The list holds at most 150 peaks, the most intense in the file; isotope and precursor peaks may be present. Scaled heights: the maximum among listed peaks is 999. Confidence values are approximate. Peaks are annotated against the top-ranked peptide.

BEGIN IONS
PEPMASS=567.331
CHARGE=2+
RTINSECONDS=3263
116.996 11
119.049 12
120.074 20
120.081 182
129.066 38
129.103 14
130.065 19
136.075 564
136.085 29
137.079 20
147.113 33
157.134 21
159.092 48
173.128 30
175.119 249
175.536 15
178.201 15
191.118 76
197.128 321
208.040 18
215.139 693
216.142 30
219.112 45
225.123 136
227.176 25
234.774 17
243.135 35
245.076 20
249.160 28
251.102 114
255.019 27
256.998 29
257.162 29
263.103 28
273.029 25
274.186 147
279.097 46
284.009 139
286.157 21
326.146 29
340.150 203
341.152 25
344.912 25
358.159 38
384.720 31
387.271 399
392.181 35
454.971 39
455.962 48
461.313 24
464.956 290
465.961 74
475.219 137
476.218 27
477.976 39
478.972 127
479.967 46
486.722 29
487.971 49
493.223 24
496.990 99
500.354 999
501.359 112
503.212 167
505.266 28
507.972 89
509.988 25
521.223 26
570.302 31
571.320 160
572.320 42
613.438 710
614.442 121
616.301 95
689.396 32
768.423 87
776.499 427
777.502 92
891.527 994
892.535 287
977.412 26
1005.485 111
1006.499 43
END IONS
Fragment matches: 136.075 imm Y, 137.079 imm Y isotope, 175.119 y1, 215.139 a2, 216.142 a2 isotope, 225.123 b2-H2O, 227.176 IL internal, 243.135 b2, 251.102 DY-CO internal, 257.162 y2-NH3, 274.186 y2, 279.097 DY internal, 340.150 b3-H2O, 341.152 b3-H2O isotope, 358.159 b3, 387.271 y3, 392.181 IDY internal, 500.354 y4, 501.359 y4 isotope, 503.212 b4-H2O, 505.266 IDYI internal, 521.223 b4, 613.438 y5, 614.442 y5 isotope, 616.301 b5-H2O, 776.499 y6, 777.502 y6 isotope, 891.527 y7, 892.535 y7 isotope
Best match: EIDYILLVR
Posterior probability: 0.99
Mods: none
Chemical formula: C53H88N12O15
Calculated mass: 1132.6492 Da
Intensity explained: 69%
Bond coverage: 7 of 8
Order not fixed by the main ion series: E1-I2

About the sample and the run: The analysed material came from Homo sapiens. For these spectra the fragmentation method was HCD.